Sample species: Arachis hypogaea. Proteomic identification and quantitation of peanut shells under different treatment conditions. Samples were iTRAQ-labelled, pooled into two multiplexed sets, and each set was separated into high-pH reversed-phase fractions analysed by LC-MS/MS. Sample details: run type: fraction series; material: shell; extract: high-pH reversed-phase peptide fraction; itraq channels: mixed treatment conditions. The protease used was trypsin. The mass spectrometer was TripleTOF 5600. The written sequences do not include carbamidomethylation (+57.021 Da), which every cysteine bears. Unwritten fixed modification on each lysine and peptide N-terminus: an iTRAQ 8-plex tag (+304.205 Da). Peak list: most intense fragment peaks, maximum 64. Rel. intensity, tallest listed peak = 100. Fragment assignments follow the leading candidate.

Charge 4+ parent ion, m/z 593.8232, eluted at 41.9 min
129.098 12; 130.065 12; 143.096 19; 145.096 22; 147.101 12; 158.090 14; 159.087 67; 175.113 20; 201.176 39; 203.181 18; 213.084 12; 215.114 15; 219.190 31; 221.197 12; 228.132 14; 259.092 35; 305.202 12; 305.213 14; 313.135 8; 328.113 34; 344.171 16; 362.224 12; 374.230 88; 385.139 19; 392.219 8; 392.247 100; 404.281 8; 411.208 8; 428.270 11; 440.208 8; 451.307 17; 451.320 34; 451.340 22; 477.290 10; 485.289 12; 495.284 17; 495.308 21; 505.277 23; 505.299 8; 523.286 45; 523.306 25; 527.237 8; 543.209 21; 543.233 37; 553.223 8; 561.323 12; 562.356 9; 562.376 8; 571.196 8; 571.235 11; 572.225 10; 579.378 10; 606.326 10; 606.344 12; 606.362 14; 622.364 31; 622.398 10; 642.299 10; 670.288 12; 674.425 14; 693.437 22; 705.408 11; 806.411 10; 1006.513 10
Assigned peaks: 305.213 (cleaved tag); 328.113 (internal PDD); 385.139 (internal PDDG); 392.247 (b1); 451.320 (y1); 477.290 (y5++); 495.284 (a2); 505.277 (b2-H2O); 523.286 (b2); 562.356 (y2-NH3); 579.378 (y2); 622.364 (b3); 670.288 (internal PDDGWV)
Peptide: SMVPDDGWVQFLNQK
Match probability: 90%
Chemical formula: C93[13C]14H166N26[15N]2O30S; Bond coverage: 6 of 14; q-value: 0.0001; From protein: Sucrose-phosphatase (Ahy_A02g005746, A0A445E7P4); Order not shown by the fragments: P4-Q10, F11-N13